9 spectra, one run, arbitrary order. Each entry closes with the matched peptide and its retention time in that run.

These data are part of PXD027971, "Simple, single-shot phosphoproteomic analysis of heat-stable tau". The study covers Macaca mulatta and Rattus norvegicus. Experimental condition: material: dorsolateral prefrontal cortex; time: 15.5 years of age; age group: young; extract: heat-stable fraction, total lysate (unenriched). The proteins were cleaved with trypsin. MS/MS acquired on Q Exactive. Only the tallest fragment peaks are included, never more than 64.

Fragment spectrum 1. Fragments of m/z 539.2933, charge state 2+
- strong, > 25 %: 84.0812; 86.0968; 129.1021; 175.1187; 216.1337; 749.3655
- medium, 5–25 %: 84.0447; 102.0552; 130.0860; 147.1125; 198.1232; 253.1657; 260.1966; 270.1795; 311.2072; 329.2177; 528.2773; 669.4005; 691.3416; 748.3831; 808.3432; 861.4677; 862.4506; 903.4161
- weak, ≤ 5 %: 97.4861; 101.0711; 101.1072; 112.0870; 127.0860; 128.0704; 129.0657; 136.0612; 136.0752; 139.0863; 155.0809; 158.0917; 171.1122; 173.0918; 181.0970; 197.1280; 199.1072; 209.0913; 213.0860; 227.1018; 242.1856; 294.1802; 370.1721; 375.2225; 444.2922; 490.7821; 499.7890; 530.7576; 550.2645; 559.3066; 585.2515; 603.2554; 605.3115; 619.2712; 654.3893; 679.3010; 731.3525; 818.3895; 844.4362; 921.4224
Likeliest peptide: SKIGSTEN[Deamidated]LK, 99%
Assignments: {"immonium E-18": 84.0447, "immonium K-17": 84.0812, "immonium L/I": 86.0968, "immonium K": 101.1072, "immonium E": 102.0552, "y1-18": 129.1021, "y1-17": 130.0860, "y1": 147.1125, "b2-18": 198.1232, "b2-17": 199.1072, "b2": 216.1337, "y2-18": 242.1856, "y2": 260.1966, "b3-18": 311.2072, "b3": 329.2177, "y3": 375.2225, "y5": 605.3115, "y7-18": 731.3525, "y7": 749.3655, "b8": 818.3895, "y8-18": 844.4362, "y8": 862.4506}
Retention time: 40.0 min

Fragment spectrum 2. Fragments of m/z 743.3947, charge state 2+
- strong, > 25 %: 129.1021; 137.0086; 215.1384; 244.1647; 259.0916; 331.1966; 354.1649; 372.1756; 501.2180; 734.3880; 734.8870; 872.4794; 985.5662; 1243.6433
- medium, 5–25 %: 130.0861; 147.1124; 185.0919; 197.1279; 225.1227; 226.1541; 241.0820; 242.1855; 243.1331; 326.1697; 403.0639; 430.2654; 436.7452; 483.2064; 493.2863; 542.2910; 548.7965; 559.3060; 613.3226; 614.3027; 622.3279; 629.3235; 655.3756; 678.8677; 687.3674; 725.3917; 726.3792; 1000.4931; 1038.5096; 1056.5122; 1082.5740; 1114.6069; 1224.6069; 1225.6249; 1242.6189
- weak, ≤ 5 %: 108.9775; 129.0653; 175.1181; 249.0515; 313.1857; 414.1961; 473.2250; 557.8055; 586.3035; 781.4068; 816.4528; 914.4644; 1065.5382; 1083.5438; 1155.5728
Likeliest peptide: Q[Deamidated]IEELKGQEVSPK, 99%
Assignments: {"y1-18": 129.1021, "y1-17": 130.0861, "y1": 147.1124, "int(SP)": 185.0919, "a2": 215.1384, "b2-18": 225.1227, "y2-18": 226.1541, "int(EE-18)": 241.0820, "int(LK)": 242.1855, "b2": 243.1331, "y2": 244.1647, "int(EE)": 259.0916, "y3-18": 313.1857, "y3": 331.1966, "b3-18": 354.1649, "b3": 372.1756, "int(GQEV)": 414.1961, "y4": 430.2654, "y8^2": 436.7452, "a4": 473.2250, "b4-18": 483.2064, "y9^2": 493.2863, "b4": 501.2180, "y10-18^2": 548.7965, "y10^2": 557.8055, "y5": 559.3060, "a5": 586.3035, "y11-18^2": 613.3226, "b5": 614.3027, "y11^2": 622.3279, "y12^2": 678.8677, "y6": 687.3674, "y7-18": 726.3792, "p-18^2": 734.3880, "p-18^2 M+1": 734.8870, "b7-18": 781.4068, "y8": 872.4794, "y9": 985.5662, "b9-18": 1038.5096, "b9": 1056.5122, "y10": 1114.6069, "b11-18": 1224.6069, "b11": 1242.6189, "y11": 1243.6433}
Retention time: 56.9 min

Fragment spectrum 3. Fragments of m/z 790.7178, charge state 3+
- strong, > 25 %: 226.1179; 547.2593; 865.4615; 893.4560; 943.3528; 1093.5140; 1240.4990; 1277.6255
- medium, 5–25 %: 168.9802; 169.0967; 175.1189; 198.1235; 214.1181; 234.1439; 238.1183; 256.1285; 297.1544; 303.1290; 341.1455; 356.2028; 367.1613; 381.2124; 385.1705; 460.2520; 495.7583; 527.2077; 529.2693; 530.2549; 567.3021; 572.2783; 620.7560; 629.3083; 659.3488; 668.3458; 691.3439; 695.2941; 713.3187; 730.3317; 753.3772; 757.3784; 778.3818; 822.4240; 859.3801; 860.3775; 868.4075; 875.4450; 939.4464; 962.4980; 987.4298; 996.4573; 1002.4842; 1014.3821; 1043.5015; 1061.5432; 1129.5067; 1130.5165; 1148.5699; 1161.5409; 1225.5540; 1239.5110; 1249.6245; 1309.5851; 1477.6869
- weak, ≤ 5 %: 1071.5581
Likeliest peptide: AGARPGGTPGAPASQ[Deamidated]PGADGESVFSK, 98%
Assignments: {"int(AP)": 169.0967, "int(PGA)": 226.1179, "y2": 234.1439, "int(GTP-18)": 238.1183, "int(GTP)": 256.1285, "int(GAPA)": 297.1544, "int(PGAD)": 341.1455, "b4": 356.2028, "y3": 381.2124, "int(PASQ[Deamidated])": 385.1705, "b12^2": 495.7583, "int(PGADGE)": 527.2077, "y11^2": 547.2593, "b7": 567.3021, "b8": 668.3458, "y15-18^2": 730.3317, "y7": 753.3772, "b10": 822.4240, "a11": 865.4615, "y8": 868.4075, "b11-18": 875.4450, "b11": 893.4560, "y9": 939.4464, "y10": 996.4573, "b13": 1061.5432, "y11": 1093.5140, "b14": 1148.5699, "a15": 1249.6245, "b15": 1277.6255, "y13": 1309.5851, "y15": 1477.6869}
Retention time: 78.5 min

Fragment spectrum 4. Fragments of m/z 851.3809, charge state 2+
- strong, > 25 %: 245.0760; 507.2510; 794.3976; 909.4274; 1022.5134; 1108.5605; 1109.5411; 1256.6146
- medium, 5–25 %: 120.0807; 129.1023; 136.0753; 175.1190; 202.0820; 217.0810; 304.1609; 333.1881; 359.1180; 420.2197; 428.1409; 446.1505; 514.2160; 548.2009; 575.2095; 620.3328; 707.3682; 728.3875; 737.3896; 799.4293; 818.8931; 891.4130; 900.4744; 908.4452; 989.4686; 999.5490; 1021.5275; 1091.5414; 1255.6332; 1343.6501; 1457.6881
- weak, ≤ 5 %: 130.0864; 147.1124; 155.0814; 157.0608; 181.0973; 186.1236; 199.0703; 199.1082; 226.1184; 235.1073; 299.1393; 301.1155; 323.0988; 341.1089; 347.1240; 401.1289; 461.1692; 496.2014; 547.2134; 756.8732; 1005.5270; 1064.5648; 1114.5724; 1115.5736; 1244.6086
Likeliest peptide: DENSFSLN[Deamidated]SSLSSSAR, 98%
Assignments: {"immonium F": 120.0807, "y1": 175.1190, "int(NS)": 202.0820, "a2": 217.0810, "int(SF)": 235.1073, "b2": 245.0760, "y3": 333.1881, "b3-18": 341.1089, "b3": 359.1180, "y4": 420.2197, "b4-18": 428.1409, "b4": 446.1505, "y5": 507.2510, "b5-18": 575.2095, "y6": 620.3328, "y7": 707.3682, "y8": 794.3976, "y9-18": 891.4130, "y9": 909.4274, "y10": 1022.5134, "y11-18": 1091.5414, "y11": 1109.5411, "y12": 1256.6146, "y13": 1343.6501, "y14": 1457.6881}
Retention time: 94.9 min

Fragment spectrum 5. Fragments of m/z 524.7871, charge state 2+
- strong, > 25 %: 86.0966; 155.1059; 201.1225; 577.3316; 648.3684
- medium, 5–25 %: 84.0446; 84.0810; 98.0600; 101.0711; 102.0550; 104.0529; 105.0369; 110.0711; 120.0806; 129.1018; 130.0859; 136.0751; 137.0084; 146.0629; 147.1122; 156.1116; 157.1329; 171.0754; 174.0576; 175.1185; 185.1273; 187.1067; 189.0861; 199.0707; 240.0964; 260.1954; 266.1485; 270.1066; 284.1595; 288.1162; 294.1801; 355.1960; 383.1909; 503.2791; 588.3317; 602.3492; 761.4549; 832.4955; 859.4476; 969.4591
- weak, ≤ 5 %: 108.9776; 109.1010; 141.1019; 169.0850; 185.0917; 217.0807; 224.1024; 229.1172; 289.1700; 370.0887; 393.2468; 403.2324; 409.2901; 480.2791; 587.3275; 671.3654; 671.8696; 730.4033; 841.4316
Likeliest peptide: ESALAPSVFK, 99%
Assignments: {"immonium E-18": 84.0446, "immonium K-17": 84.0810, "immonium L/I": 86.0966, "a1": 102.0550, "immonium F": 120.0806, "y1-18": 129.1018, "y1-17": 130.0859, "y1": 147.1122, "int(AL-28)": 157.1329, "int(PS)": 185.0917, "int(AL)": 185.1273, "int(SV)": 187.1067, "a2": 189.0861, "b2-18": 199.0707, "b2": 217.0807, "int(PSV-18)": 266.1485, "b3-18": 270.1066, "int(PSV)": 284.1595, "b3": 288.1162, "y5^2": 289.1700, "y2": 294.1801, "int(APSV)": 355.1960, "b4-18": 383.1909, "y3": 393.2468, "y4": 480.2791, "y5": 577.3316, "y6": 648.3684, "y7": 761.4549, "y8": 832.4955}
Retention time: 86.1 min

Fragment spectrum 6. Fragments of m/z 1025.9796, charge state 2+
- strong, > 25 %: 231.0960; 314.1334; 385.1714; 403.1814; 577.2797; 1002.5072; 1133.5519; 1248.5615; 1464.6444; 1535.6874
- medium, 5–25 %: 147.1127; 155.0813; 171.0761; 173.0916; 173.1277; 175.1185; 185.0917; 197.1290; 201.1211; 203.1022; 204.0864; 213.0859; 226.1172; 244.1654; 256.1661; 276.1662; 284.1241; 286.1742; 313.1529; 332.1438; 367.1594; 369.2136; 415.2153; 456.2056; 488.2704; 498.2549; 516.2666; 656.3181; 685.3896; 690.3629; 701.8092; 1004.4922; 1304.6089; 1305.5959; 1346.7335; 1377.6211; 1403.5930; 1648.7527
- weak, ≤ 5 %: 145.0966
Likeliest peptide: TQ[Deamidated]TAIASEDMPNTLTEAEK, 98%
Assignments: {"int(TA-28)": 145.0966, "y1": 147.1127, "int(TA-18)": 155.0813, "int(TA)": 173.0916, "a2": 203.1022, "b2-18": 213.0859, "b2": 231.0960, "int(AIA)": 256.1661, "int(TAI)": 286.1742, "b3-18": 314.1334, "b3": 332.1438, "b4-18": 385.1714, "b4": 403.1814, "int(Q[Deamidated]TAI)": 415.2153, "a5": 488.2704, "b5-18": 498.2549, "b5": 516.2666, "y5": 577.2797, "b7-18": 656.3181, "y6": 690.3629, "y9": 1002.5072, "y10": 1133.5519, "y11": 1248.5615, "y12": 1377.6211, "y13": 1464.6444, "y14": 1535.6874, "y15": 1648.7527}
Retention time: 92.8 min

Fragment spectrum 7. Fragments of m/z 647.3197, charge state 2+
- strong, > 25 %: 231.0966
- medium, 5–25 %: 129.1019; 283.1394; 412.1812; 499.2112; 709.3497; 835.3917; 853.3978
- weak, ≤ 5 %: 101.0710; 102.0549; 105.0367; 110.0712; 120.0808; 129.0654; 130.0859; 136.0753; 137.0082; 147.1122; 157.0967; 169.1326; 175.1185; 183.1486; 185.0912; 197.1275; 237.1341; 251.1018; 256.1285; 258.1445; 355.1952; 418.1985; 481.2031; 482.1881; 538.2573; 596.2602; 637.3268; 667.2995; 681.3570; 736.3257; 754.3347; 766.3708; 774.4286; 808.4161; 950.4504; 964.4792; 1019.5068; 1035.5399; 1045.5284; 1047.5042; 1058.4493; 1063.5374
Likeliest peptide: VPSAPGQESPIPD, 99%
Assignments: {"immonium Q": 101.0710, "immonium E": 102.0549, "int(PS-28)": 157.0967, "a2": 169.1326, "int(PS)": 185.0912, "b2": 197.1275, "y2": 231.0966, "int(PSA)": 256.1285, "int(PGQ)": 283.1394, "b4": 355.1952, "int(PGQE)": 412.1812, "int(PGQES)": 499.2112, "int(PSAPGQ)": 538.2573, "int(PGQESP)": 596.2602, "b7": 637.3268, "b8": 766.3708, "b9-18": 835.3917, "b9": 853.3978, "b10": 950.4504, "a11": 1035.5399, "b11-18": 1045.5284, "b11": 1063.5374}
Retention time: 76.1 min

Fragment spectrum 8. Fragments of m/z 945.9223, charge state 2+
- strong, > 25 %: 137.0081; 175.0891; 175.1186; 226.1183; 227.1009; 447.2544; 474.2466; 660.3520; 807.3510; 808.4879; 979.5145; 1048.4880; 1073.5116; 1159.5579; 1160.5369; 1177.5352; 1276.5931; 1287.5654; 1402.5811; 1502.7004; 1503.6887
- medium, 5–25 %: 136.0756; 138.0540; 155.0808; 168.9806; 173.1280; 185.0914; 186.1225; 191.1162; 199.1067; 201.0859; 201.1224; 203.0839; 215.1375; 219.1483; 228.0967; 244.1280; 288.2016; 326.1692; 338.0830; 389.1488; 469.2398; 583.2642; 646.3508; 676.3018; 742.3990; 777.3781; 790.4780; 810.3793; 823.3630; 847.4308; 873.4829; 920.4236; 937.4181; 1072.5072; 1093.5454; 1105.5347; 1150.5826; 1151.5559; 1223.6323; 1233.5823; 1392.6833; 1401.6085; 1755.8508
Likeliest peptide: AMADPEVQ[Deamidated]QIMSDPAMR, 98%
Assignments: {"a2": 175.0891, "y1": 175.1186, "b2": 203.0839, "int(PEV)": 326.1692, "b4": 389.1488, "y4": 474.2466, "y6": 676.3018, "y7": 807.3510, "y8": 920.4236, "p-17^2": 937.4181, "y9": 1048.4880, "y10": 1177.5352, "y11": 1276.5931, "y13": 1502.7004}
Retention time: 122.7 min

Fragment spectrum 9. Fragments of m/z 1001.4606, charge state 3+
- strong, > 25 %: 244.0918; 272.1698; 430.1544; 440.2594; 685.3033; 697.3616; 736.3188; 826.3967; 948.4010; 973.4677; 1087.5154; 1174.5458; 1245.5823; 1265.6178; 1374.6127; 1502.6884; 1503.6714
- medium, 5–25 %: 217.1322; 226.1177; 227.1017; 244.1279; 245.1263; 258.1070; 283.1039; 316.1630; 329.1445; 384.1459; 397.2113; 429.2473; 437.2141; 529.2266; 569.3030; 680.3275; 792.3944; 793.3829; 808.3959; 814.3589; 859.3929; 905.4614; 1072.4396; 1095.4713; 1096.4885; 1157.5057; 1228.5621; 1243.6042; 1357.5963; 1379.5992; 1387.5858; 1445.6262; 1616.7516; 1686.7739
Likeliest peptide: DQGEVGVEEEPFALGAEASNFQ[Deamidated]QEPAPR, 98%
Assignments: {"int(PF-28)": 217.1322, "int(EP)": 227.1017, "b2": 244.0918, "int(PF)": 245.1263, "int(Q[Deamidated]Q)": 258.1070, "y2": 272.1698, "b3-18": 283.1039, "int(PFA)": 316.1630, "int(GAEA)": 329.1445, "int(PFAL)": 429.2473, "b4": 430.1544, "y4": 440.2594, "b5": 529.2266, "y5": 569.3030, "y6-17": 680.3275, "b7": 685.3033, "y6": 697.3616, "y15^2": 808.3959, "b8": 814.3589, "y7": 826.3967, "y8": 973.4677, "b10": 1072.4396, "y9": 1087.5154, "y10-17": 1157.5057, "y10": 1174.5458, "y11-17": 1228.5621, "y11": 1245.5823, "y12-17": 1357.5963, "y12": 1374.6127, "b13": 1387.5858, "y14": 1502.6884}
Retention time: 138.6 min